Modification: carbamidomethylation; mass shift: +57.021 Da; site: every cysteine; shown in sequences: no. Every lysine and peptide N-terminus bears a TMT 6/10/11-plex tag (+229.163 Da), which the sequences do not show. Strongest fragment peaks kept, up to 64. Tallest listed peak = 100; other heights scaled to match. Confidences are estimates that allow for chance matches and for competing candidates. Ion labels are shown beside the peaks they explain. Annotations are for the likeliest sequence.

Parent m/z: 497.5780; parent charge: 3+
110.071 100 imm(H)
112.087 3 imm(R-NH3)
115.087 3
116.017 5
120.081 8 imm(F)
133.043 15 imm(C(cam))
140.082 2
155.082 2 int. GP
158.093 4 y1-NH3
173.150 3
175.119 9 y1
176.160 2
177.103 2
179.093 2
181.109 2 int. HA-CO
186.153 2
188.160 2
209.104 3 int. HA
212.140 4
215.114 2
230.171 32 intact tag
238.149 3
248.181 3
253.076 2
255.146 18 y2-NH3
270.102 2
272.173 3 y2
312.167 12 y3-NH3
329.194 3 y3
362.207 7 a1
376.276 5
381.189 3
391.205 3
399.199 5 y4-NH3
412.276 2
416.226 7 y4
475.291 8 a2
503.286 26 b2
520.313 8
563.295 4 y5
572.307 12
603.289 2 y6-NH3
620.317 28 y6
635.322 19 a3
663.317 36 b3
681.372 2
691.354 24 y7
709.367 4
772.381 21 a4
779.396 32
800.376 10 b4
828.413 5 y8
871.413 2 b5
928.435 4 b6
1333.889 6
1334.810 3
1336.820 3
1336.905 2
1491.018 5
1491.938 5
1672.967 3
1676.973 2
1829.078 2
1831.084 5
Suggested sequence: CLCHAGFSGPR
Confidence: confident
Could also be: none
Formula: C60[13C]4H100N19[15N]O17S2 | Error: +0.0 ppm | Bonds covered: 9 of 10 | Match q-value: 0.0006 | Protein: Neurogenic locus notch homolog protein 3 (NOTCH3, Q9UM47) | Taxon: Homo sapiens | Measured neutral mass: 1489.712 Da

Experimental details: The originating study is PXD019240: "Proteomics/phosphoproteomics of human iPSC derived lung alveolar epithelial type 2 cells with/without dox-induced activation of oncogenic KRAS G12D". This one is from Homo sapiens. Sample conditions: strain: iPSC line with NKX2-1 GFP and SFTPC tdTomato reporters; material: iPSC-derived alveolar epithelial type 2 cells; genotype: doxycycline-inducible KRAS G12D in AAVS1; extract: whole proteome; tmt mix: doxycycline vs vehicle. The peptides come from proteins digested with trypsin. Acquisition instrument: Q Exactive HF-X. Peaks come from MaxQuant's processed lists, in which most multiply charged fragments are given as 1+.